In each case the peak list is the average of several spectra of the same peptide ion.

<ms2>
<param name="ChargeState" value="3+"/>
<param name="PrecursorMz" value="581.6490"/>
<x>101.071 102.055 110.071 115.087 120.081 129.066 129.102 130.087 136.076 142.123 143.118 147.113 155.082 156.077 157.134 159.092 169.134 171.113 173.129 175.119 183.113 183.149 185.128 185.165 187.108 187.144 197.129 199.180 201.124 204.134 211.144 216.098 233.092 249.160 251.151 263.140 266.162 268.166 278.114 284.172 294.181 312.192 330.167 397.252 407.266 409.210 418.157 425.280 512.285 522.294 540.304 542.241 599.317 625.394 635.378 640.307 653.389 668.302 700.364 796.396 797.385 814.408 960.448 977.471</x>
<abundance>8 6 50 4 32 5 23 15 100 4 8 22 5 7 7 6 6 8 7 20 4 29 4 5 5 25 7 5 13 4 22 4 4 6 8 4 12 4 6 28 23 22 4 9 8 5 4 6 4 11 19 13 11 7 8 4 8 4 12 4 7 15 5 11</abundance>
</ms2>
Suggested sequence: PLTIN[Deamidated]LLYNTSDLHK, probability 99%
PTMs: deamidation on N5
Formula: C79H127N19O25
Cleavages seen: 12 of 14
Protein's organism: Escherichia coli
Residues whose order the peaks leave open: P1-L2, D12-L13
Ions assigned:
mz,ion
147.113,y1
284.172,y2
512.285,y4
599.317,y5
700.364,y6
814.408,y7
977.471,y8
211.144,b2
312.192,b3
425.280,b4
540.304,b5
653.389,b6
129.102,y1-H2O
130.087,y1-NH3
266.162,y2-H2O
796.396,y7-H2O
797.385,y7-NH3
960.448,y8-NH3
294.181,b3-H2O
407.266,b4-H2O
522.294,b5-H2O
635.378,b6-H2O
183.149,a2
625.394,a6
216.098,int NT
251.151,int LH
278.114,int YN
330.167,int TIN[Deamidated]
418.157,int NTSD
110.071,immonium H
136.076,immonium Y

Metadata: The origin of the sample is Escherichia coli. Fragmentation technique: HCD.